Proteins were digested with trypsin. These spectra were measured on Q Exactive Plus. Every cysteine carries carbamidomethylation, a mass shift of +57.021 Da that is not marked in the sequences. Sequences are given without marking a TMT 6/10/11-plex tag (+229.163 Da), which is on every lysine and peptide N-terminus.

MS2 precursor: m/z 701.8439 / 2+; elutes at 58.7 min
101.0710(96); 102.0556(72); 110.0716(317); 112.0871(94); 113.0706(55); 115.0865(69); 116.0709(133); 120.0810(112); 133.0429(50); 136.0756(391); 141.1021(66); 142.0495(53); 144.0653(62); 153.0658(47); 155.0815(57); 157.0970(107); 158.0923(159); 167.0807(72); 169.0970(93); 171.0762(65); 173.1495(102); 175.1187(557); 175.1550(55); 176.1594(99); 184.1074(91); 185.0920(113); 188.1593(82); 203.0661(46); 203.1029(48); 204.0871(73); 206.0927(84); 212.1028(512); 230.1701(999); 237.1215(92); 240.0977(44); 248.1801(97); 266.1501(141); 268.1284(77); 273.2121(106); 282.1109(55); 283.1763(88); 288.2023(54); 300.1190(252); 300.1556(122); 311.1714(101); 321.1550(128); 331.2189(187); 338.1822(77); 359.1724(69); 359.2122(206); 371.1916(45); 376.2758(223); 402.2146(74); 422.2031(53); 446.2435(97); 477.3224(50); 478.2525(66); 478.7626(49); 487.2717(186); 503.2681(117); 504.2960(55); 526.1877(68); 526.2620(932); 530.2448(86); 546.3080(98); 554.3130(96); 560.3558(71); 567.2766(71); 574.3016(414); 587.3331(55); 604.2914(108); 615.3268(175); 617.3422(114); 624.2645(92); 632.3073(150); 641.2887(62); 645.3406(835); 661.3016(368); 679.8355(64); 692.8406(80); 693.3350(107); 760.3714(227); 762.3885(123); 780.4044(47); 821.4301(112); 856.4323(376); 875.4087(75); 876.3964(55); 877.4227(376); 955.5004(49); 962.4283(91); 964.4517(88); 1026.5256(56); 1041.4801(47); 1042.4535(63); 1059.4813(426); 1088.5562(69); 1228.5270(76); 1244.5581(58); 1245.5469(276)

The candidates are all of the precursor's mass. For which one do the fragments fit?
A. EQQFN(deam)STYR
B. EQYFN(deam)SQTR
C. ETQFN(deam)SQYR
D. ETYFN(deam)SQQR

Selected: A, EQQFN(deam)STYR.

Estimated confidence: firm, 99%
Fragment annotation:
* 230.17 = intact tag
* 526.26 = y(4)
* 175.12 = y(1)
* 136.08 = Imm-Y
* 877.42 = b(5)
* 359.21 = b(1)
* 331.22 = a(1)
* 487.27 = b(2)
* 615.33 = b(3)
* 158.09 = y(1)-NH3
* 321.16 = y(2)-NH3
* 762.39 = b(4)
* 120.08 = Imm-F
* 693.34 = prec-NH3^2+
* 101.07 = Imm-Q
* 112.09 = Imm-R-NH3
* 624.26 = y(5)-NH3
* 964.45 = b(6)
* 692.84 = prec-H2O^2+
* 338.18 = y(2)
* 102.06 = Imm-E
* 641.29 = y(5)
* 587.33 = a(3)
* 422.20 = y(3)-NH3